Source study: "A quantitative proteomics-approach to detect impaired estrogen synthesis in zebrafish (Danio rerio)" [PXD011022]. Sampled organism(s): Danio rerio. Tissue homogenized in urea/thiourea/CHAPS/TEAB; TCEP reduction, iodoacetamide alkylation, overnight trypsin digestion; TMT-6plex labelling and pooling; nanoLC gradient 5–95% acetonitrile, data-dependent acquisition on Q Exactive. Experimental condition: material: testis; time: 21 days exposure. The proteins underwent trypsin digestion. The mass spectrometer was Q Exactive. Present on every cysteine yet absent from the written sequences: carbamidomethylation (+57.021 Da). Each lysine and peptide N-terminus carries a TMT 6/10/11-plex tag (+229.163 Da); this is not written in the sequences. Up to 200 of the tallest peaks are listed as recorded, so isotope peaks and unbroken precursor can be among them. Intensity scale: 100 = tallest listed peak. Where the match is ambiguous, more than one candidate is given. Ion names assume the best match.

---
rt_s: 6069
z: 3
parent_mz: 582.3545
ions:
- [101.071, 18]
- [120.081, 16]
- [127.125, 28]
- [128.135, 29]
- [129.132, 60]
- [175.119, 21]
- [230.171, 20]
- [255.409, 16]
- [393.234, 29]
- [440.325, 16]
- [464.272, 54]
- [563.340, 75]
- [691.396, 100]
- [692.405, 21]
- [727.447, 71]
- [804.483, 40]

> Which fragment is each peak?
175.119 = y1+ | 727.447 = y7+ | 393.234 = b1+ | 464.272 = b2+ | 563.340 = b3+ | 691.396 = b4+ | 804.483 = b5+ | 101.071 = immonium Q | 230.171 = tag ion | 127.125 = tag reporter | 128.135 = tag reporter | 129.132 = tag reporter | 692.405 = b4+ M+1

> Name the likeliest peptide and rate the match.
  YAVQLLTPASLLAR: 99%

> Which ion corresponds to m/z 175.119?
m/z 175.119 is identified as y1+, representing the last residue (R), charge 1+.